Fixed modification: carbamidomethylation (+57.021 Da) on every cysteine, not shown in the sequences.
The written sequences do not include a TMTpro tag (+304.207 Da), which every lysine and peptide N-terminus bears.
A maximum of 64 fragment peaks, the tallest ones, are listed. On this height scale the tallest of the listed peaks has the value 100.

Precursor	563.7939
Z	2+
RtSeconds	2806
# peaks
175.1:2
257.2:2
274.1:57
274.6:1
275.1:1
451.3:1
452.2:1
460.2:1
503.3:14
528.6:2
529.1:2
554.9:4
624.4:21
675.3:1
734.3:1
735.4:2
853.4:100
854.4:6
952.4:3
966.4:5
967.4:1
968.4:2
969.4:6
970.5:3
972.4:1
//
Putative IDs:
  FGDGGDVR [98%]
Mods: only the fixed ones
Monoisotopic mass: 1125.5739 Da
Precursor mass error: -0.6 ppm
Protein match: Multi-component regulatory system-3, containing roadblock/LC7 domain (KY5_7161, A0A291QKD6)
Organism: Streptomyces formicae
Fragment annotation: 175.1 -> y1; 274.1 -> y2; 503.3 -> y5; 624.4 -> b3; 853.4 -> b6; 952.4 -> b7; 257.2 -> y2-17; 554.9 -> precursor-18^2; 854.4 -> b6 M+1

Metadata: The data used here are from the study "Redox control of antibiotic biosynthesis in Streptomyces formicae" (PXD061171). This one is from Streptomyces formicae. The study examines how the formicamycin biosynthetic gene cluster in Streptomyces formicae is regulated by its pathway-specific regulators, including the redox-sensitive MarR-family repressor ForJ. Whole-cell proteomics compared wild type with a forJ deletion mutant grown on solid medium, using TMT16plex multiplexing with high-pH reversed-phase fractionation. Experimental condition: material: whole-cell biomass; medium: SFM agar; time: 5 days growth. Peptides were generated by digestion with trypsin. The mass spectrometer used was Orbitrap Eclipse, with CID as the fragmentation method. The fragment scans are low resolution (about ±0.5 m/z).